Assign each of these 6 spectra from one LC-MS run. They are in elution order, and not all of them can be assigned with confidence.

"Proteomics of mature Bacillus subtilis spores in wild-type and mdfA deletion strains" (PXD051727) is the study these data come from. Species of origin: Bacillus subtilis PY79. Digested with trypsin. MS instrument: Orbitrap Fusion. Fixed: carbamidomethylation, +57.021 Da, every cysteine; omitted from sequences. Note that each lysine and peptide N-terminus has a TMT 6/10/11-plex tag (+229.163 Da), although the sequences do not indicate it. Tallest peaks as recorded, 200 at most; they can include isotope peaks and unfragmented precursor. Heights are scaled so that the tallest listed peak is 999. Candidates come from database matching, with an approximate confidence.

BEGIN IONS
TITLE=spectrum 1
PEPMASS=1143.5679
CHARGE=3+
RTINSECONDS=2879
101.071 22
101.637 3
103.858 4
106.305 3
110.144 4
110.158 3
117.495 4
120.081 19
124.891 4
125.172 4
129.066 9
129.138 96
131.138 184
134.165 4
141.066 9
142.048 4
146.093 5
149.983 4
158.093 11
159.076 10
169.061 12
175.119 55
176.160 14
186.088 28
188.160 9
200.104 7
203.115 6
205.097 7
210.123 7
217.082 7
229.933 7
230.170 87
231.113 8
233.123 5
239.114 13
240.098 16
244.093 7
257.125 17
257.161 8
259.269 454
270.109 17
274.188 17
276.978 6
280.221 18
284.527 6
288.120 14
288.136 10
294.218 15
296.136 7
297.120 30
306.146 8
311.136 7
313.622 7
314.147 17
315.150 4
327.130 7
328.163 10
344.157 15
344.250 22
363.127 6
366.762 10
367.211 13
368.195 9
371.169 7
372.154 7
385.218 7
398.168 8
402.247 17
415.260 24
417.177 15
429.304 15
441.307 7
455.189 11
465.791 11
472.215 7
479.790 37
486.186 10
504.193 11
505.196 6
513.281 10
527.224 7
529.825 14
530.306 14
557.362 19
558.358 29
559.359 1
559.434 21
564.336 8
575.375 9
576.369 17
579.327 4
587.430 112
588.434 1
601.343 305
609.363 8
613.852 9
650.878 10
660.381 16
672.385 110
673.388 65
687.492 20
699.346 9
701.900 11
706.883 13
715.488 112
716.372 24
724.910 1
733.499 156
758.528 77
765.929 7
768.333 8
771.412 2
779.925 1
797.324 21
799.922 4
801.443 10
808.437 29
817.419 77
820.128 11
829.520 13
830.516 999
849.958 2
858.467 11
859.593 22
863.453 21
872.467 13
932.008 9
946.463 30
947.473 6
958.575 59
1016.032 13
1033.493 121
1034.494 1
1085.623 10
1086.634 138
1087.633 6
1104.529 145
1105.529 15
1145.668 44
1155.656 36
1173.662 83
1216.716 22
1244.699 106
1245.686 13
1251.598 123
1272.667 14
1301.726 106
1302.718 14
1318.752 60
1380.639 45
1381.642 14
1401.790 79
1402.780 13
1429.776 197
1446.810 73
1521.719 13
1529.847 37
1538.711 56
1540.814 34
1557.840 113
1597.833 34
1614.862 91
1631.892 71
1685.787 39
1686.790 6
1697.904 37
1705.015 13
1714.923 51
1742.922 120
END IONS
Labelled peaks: b3 830.516 | y5 601.343 | b9 1429.776 | reporter ion 131.138 | y10 1104.529 | b5 1086.634 | y11 1251.598 | y9 1033.493 | b12 1742.922 | b10 1557.840 | b1 587.430 | b2 715.488 | b8 1301.726 | b7 1244.699 | reporter ion 129.138 | b11 1614.862 | intact tag 230.170 | b6 1173.662 | a9 1401.790 | y7 817.419 | b4 958.575 | y14 1538.711 | y1 175.119 | a12 1714.923 | y12 1380.639 | a6 1145.668 | y15 1685.787 | b4^2 479.790 | a10 1529.847 | b6-H2O 1155.656 | b10-NH3 1540.814 | b11-NH3 1597.833 | y8 946.463 | GQ internal 186.088 | y6 716.372 | a7 1216.716 | imm(Q) 101.071 | a1 559.434 | b12-NH3^2 863.453 | a2 687.492 | imm(F) 120.081 | y2 274.188 | GTE-H2O internal 270.109 | y3 402.247 | GQQ internal 314.147 | QQ internal 257.125 | QQS internal 344.157 | b1^2 294.218 | y10 isotope 1105.529 | y4 530.306 | y12 isotope 1381.642 | GTE internal 288.120 | b9-NH3^2 706.883 | y1-NH3 158.093 | SA internal 159.076 | FGT-H2O internal 288.136 | AQQ internal 328.163 | y4-NH3 513.281 | b7-H2O^2 613.852 | y6-NH3 699.346 | AG internal 129.066 | SA-H2O internal 141.066 | y2-NH3 257.161 | FGT internal 306.146 | y3-NH3 385.218 | QN[+0.9840] internal 244.093 | QN[+0.9840]Q internal 372.154 | AQ internal 200.104 | SE internal 217.082 | GQQG internal 371.169 | FG internal 205.097 | y8 isotope 947.473 | b5 isotope 1087.633 | y15 isotope 1686.790 | GQQ internal isotope 315.150 | y9 isotope 1034.494 | b1 isotope 588.434
Peptide call: KQN[+0.9840]QQSAGQQGQFGTEFASETDAQQVR via the M+1 peak (0.90)
PTMs: deamidation on N3; Source protein: Small, acid-soluble spore protein gamma-type (sspE, P07784)

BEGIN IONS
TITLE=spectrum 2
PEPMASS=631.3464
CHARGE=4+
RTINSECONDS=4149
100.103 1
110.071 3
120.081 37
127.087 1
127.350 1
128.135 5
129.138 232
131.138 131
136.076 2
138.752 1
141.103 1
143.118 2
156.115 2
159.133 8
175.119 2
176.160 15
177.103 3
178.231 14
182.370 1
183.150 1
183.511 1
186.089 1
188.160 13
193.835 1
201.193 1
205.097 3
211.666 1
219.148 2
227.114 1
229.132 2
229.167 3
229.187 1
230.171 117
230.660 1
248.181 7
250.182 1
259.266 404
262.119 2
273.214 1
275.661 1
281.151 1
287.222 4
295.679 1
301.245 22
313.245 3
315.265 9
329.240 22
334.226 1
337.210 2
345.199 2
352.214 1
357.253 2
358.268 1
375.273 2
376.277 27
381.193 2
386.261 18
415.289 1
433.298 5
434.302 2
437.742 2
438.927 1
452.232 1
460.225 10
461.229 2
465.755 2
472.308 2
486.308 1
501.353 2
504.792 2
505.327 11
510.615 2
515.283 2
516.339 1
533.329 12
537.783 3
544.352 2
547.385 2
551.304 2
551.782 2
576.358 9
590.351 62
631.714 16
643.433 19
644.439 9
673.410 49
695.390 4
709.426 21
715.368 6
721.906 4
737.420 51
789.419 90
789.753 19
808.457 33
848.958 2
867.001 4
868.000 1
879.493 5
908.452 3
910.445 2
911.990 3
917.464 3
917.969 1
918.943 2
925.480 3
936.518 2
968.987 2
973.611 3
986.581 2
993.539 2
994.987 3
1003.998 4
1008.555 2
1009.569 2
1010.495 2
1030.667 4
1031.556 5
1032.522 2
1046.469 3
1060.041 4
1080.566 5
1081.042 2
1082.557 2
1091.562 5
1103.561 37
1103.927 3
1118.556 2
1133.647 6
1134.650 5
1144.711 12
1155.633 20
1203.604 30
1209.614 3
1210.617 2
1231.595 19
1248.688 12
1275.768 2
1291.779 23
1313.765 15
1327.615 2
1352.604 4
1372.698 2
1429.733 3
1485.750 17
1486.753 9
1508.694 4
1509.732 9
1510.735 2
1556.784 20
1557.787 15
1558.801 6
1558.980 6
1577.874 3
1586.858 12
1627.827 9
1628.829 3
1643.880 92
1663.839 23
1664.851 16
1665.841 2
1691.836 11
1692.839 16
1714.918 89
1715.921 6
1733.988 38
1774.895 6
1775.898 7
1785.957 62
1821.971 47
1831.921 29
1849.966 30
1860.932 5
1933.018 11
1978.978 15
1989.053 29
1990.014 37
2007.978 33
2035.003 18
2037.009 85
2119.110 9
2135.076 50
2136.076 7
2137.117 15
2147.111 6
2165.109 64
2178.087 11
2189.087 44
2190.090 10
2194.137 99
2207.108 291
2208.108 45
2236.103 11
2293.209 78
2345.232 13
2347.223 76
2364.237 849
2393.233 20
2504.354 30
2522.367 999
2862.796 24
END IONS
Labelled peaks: parent 2522.367 | reporter ion 129.138 | reporter ion 131.138 | intact tag 230.171 | y18 2194.137 | y12 1643.880 | y13 1714.918 | y14 1785.957 | b4 590.351 | b5 737.420 | y4 673.410 | a15 1821.971 | imm(F) 120.081 | b6 808.457 | a11 1203.604 | b15 1849.966 | y1 376.277 | y8 1291.779 | a1 301.245 | b1 329.240 | a5 709.426 | b11 1231.595 | b2 386.261 | y17 2137.117 | y7 1144.711 | b3 533.329 | y11 1586.858 | y15 1933.018 | y17-H2O 2119.110 | y3 576.358 | b18 2147.111 | y13 isotope 1715.921 | reporter ion 128.135 | b7 879.493 | b10 1080.566 | y5 1030.667 | y9^2 721.906 | b15^2 925.480 | y6^2 544.352 | b8 936.518 | y4^2 337.210 | b9 993.539 | y13-H2O^2 848.958 | y10^3 510.615 | a2 358.268
Peptide call: VGFGFAAGGSEFGGKPAEK plus a sodium ion in place of a proton (+21.982 Da), site not determined (0.90)
Source protein: Uncharacterized spore protein YtfJ (ytfJ, O34806)

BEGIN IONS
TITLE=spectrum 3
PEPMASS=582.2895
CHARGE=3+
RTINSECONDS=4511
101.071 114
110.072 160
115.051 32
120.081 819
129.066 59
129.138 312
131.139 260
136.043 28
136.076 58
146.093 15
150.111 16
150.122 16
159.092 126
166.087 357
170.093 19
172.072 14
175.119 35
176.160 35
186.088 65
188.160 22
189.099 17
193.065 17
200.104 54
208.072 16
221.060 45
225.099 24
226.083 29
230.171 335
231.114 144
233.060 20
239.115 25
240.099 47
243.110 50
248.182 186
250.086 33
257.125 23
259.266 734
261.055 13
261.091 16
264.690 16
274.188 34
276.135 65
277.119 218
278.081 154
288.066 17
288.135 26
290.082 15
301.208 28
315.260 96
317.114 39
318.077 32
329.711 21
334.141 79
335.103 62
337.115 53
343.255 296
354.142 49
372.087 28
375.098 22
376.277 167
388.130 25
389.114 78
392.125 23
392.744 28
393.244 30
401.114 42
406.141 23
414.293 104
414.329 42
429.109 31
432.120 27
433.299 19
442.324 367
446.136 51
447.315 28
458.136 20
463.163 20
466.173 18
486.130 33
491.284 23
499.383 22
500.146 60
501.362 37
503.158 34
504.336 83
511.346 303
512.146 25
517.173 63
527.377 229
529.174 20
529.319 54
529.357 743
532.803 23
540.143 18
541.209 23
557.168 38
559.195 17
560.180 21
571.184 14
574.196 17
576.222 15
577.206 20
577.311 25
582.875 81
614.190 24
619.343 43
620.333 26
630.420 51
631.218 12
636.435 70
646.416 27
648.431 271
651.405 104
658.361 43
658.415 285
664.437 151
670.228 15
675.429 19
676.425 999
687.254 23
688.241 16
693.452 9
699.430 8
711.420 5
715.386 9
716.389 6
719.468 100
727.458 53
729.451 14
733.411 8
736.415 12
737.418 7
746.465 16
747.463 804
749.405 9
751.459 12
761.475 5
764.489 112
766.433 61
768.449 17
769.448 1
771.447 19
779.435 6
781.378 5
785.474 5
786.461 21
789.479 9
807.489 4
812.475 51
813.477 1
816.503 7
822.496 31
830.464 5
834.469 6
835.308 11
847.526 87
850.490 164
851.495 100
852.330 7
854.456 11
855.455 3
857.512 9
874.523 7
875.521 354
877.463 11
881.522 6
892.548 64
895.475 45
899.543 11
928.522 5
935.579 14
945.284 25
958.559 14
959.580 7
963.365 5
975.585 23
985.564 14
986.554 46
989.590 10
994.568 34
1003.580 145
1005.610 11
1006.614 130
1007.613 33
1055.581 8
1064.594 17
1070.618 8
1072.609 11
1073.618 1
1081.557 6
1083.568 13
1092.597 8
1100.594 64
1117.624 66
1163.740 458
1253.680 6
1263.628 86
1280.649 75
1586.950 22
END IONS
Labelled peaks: b4 676.425 | imm(F) 120.081 | b5 747.463 | b3 529.357 | b2 442.324 | y1 166.087 | intact tag 230.171 | reporter ion 129.138 | b3-H2O 511.346 | b1 343.255 | b4-H2O 658.415 | a4 648.431 | reporter ion 131.139 | y2-NH3 277.119 | imm(Q) 101.071 | a5 719.468 | a1 315.260 | y3-NH3 334.141 | y2-H2O 276.135 | GQ internal 186.088 | GGQ internal 243.110 | b7-H2O 986.554 | a2 414.329 | a3 501.362 | GG internal 115.051 | QQ internal 257.125 | GGG internal 172.072 | b5-H2O 729.451
Peptide call: LVSFAEQQM[+15.9949]GGGQF via the M+1 peak (0.60); LVSFAEQQ[+0.9840]M[+15.9949]GGGQF (0.05); anything else (0.35)
Either deamidation, or the instrument picked a heavier isotope.

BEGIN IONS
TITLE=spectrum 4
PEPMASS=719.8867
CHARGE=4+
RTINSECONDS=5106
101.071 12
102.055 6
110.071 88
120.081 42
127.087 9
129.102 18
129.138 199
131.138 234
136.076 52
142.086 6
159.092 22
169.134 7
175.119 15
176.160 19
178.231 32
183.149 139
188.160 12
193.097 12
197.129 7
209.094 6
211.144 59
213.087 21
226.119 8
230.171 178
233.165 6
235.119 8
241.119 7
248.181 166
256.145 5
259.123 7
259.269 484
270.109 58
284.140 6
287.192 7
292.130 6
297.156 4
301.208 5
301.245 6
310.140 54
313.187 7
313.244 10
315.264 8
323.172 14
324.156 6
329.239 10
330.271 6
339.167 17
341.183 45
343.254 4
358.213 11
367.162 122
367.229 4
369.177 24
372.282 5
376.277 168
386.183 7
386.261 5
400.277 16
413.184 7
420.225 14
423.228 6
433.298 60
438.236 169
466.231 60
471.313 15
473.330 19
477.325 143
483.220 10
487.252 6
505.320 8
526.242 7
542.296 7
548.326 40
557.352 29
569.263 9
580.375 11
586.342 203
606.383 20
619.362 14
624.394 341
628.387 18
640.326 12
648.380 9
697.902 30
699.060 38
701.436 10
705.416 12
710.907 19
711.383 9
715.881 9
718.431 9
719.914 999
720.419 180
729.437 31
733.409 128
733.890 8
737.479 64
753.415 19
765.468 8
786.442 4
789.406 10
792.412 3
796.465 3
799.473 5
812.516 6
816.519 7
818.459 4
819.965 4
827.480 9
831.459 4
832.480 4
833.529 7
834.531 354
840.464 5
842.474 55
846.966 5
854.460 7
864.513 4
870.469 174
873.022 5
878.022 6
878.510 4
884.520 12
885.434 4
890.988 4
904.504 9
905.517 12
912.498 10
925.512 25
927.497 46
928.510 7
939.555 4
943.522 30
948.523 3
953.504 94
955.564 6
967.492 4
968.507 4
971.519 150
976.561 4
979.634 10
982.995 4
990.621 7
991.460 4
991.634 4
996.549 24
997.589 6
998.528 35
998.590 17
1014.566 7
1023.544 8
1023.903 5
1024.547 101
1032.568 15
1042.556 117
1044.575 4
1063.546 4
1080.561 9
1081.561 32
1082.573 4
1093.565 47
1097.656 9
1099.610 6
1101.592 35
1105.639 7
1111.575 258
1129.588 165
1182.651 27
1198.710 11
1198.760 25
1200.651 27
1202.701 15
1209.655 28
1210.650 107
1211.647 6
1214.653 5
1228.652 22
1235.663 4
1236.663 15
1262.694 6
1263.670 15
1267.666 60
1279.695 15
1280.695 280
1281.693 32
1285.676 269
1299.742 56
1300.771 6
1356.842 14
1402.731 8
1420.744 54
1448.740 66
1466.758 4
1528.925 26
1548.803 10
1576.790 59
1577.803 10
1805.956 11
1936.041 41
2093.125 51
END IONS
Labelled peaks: y5 834.531 | y3 624.394 | b11 1285.676 | b9-H2O 1111.575 | reporter ion 131.138 | b4 586.342 | reporter ion 129.138 | intact tag 230.171 | b6 870.469 | y1 376.277 | b9 1129.588 | b7 971.519 | y2 477.325 | PI-CO internal 183.149 | b5 733.409 | PPN[+0.9840]G internal 367.162 | b8 1042.556 | b10-H2O 1210.650 | b8-H2O 1024.547 | b7-H2O 953.504 | imm(H) 110.071 | b12 1448.740 | y4 737.479 | PPN[+0.9840]GV internal 466.231 | b11-H2O 1267.666 | b13 1576.790 | PI internal 211.144 | PN[+0.9840]G internal 270.109 | a6 842.474 | PPN[+0.9840] internal 310.140 | a12 1420.744 | imm(Y) 136.076 | imm(F) 120.081 | a9 1101.592 | a7 943.522 | PN[+0.9840]GV internal 369.177 | b10 1228.652 | PN[+0.9840] internal 213.087 | y3-H2O 606.383 | b2 400.277 | y9 1202.701 | b3 471.313 | QPP internal 323.172 | a5 705.416 | imm(Q) 101.071 | PIF internal 358.213 | b13 isotope 1577.803 | a13 1548.803 | QP internal 226.119 | y5-H2O 816.519 | y7 990.621 | VP internal 197.129 | b1 287.192 | FHT internal 386.183 | y8 1105.639 | a8 1014.566 | VP-CO internal 169.134 | b10-H2O isotope 1211.647 | YQ internal 292.130 | a2 372.282
Peptide call: GLADFHTASVGYQPPN[+0.9840]GVPIFTK via the M+1 peak (0.85); anything else (0.15)
PTMs: deamidation on N16; Source protein: Spore coat protein I (cotI, O34656)

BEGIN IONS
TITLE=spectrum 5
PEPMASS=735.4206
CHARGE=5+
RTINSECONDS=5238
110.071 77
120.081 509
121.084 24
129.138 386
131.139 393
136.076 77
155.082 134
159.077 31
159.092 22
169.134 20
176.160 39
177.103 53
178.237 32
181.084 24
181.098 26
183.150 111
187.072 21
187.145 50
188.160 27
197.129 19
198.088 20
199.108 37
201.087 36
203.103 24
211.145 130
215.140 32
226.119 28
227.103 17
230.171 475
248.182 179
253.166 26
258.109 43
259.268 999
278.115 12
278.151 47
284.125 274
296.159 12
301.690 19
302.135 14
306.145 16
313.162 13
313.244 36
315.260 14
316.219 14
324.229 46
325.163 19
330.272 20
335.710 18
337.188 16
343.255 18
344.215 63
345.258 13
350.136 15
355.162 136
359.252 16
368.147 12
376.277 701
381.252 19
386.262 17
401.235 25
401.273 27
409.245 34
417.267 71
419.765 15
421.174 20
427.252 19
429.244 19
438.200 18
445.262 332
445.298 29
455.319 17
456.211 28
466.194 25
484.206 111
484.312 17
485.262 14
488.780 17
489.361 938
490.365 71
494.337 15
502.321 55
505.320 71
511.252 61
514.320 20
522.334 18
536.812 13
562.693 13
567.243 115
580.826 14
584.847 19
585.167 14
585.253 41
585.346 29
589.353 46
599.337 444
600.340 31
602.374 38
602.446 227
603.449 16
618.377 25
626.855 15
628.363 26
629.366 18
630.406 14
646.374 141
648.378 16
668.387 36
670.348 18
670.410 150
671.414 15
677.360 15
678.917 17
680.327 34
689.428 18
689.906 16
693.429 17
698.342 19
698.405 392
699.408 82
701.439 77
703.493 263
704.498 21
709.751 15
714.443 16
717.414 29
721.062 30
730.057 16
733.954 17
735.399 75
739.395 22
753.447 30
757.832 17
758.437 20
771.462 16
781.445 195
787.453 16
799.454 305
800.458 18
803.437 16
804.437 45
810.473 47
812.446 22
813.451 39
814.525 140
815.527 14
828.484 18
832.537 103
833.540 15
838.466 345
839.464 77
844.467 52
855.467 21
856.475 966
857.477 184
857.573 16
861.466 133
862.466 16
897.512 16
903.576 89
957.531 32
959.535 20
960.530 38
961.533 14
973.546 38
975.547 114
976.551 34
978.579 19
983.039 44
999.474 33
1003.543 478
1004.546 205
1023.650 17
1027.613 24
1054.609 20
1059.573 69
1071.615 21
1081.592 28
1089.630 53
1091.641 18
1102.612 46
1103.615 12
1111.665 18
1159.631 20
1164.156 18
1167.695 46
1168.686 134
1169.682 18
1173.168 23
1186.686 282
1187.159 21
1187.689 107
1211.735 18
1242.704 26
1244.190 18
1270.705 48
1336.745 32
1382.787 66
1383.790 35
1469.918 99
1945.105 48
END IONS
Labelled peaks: b7 856.475 | y2 489.361 | y1 376.277 | imm(F) 120.081 | b8 1003.543 | intact tag 230.171 | b4 599.337 | reporter ion 131.139 | b5 698.405 | reporter ion 129.138 | b7-H2O 838.466 | b2 445.262 | b6 799.454 | y9 1186.686 | PGE internal 284.125 | y4 703.493 | y3 602.446 | b8 isotope 1004.546 | b6-H2O 781.445 | b7 isotope 857.477 | a5 670.410 | y5-H2O 814.525 | PGEA internal 355.162 | PG internal 155.082 | y9-H2O 1168.686 | PL internal 211.145 | a8 975.547 | PL-CO internal 183.150 | PGEAE internal 484.206 | y9 isotope 1187.689 | y5 832.537 | y6 903.576 | b5 isotope 699.408 | b7-H2O isotope 839.464 | y2 isotope 490.365 | a2 417.267 | b1 344.215 | GSK internal 502.321 | y8 1089.630 | TI-CO internal 187.145 | PTP-H2O internal 278.151 | SGSK internal 589.353 | b9 1102.612 | PLL internal 324.229 | GEA internal 258.109 | PGEAET internal 585.253 | TP internal 199.108 | EA internal 201.087 | a8 isotope 976.551 | PTPL internal 409.245 | TI internal 215.140 | TG internal 159.077 | b4 isotope 600.340 | y9-H2O^2 isotope 585.346 | SK internal 445.298 | TP-H2O internal 181.098 | b22^2 1242.704 | imm(F) isotope 121.084 | y4 isotope 704.498 | GE internal 187.072 | b10 1159.631 | a3 514.320 | b2-H2O 427.252 | TI-H2O internal 197.129 | LLPG internal 381.252 | y9-H2O^2 584.847 | a7 828.484 | y9-H2O isotope 1169.682 | PTPLL internal 522.334 | b6 isotope 800.458 | KP internal 455.319 | GSK-H2O internal 484.312 | y3 isotope 603.449 | y1-NH3 359.252 | TGF internal 306.145 | a6 771.462 | y5 isotope 833.540 | a5 isotope 671.414 | y5-H2O isotope 815.527 | a1 316.219 | AET internal 302.135 | y8-NH3^2 536.812 | b9 isotope 1103.615 | PTP internal 296.159
Peptide call: NTPGVTGFVGSAGSGSKPTPLLPGEAETILK via the M+3 peak (0.99)
PTMs: only the fixed ones; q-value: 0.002; Source protein: Transcription termination/antitermination protein NusG (nusG, Q06795)

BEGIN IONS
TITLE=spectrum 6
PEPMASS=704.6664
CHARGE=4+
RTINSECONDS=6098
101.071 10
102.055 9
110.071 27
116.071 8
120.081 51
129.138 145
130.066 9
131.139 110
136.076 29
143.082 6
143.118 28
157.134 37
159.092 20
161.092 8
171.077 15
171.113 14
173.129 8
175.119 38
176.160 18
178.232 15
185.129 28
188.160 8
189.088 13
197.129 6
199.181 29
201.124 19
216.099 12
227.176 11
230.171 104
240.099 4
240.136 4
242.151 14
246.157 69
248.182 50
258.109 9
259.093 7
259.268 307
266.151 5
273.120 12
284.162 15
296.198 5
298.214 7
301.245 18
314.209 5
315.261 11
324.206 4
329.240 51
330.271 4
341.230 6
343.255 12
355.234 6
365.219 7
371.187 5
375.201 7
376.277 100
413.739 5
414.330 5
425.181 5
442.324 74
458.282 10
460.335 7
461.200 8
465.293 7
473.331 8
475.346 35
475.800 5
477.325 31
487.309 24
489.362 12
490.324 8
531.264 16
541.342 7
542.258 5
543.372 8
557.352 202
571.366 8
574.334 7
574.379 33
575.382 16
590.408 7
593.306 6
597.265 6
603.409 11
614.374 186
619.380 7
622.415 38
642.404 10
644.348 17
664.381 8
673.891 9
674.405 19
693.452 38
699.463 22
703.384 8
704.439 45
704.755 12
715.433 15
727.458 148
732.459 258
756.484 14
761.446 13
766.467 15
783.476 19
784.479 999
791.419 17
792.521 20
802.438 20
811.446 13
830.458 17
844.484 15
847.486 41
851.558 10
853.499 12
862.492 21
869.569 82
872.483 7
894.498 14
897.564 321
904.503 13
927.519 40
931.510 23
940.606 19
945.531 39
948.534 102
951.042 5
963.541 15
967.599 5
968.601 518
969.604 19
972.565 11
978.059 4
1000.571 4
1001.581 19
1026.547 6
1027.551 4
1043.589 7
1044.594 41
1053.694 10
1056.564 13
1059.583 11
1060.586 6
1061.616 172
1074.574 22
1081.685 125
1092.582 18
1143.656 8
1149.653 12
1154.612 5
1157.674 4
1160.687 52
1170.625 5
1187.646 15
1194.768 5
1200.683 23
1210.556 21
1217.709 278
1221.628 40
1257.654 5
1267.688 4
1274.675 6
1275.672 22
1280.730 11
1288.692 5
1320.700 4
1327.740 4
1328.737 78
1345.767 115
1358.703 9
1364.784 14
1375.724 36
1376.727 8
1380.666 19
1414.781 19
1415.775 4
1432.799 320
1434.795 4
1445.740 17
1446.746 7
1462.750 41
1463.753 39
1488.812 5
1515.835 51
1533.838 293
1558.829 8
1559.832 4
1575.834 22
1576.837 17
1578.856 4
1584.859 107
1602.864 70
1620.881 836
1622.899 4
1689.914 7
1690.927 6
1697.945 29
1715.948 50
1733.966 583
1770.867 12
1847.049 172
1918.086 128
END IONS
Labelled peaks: b6 784.479 | y13 1620.881 | y14 1733.966 | b8 968.601 | b7 897.564 | y11 1432.799 | y12 1533.838 | y9 1217.709 | y4 732.459 | b3 557.352 | b4 614.374 | y15 1847.049 | y7 1061.616 | b5 727.458 | reporter ion 129.138 | y16 1918.086 | b9 1081.685 | y10 1345.767 | reporter ion 131.139 | intact tag 230.171 | y6 948.534 | a7 869.569 | y10-NH3 1328.737 | b2 442.324 | y13-H2O 1602.864 | y2 246.157 | y8 1160.687 | b1 329.240 | y12-H2O 1515.835 | y14-H2O 1715.948 | y18^2 1044.594 | y5 847.486 | y1 175.119 | IA-CO internal 157.134 | II-CO internal 199.181 | GL-CO internal 143.118 | IA internal 185.129 | KE internal 487.309 | y9-NH3 1200.683 | y6-NH3 931.510 | a5 699.463 | y13-NH3^2 802.438 | IS internal 201.124 | a8 940.606 | b8 isotope 969.604 | y11-H2O 1414.781 | a1 301.245 | y5-NH3 830.458 | b6-H2O 766.467 | y4-NH3 715.433 | ST-H2O internal 171.077 | a6 756.484 | GL internal 171.113 | GIA internal 242.151 | ST internal 189.088 | SQG internal 273.120 | SQ internal 216.099 | II internal 227.176 | imm(Q) 101.071 | a9 1053.694 | imm(E) 102.055 | ST-CO internal 161.092 | y8-NH3 1143.656 | y10-H2O^2 664.381 | TDKE internal 703.384 | IS-CO internal 173.129 | IAI internal 298.214 | y3 375.201 | LGIA internal 355.234 | b10 1194.768 | y16-NH3^2 951.042 | IIS-H2O internal 296.198 | IIS internal 314.209 | a2 414.330 | y11-H2O isotope 1415.775
Peptide call: VLN[+0.9840]GLGIAIISTSQGVLTDKEAR via the M+1 peak (0.90)
PTMs: deamidation on N3; Source protein: Small ribosomal subunit protein uS8 (rpsH, P12879)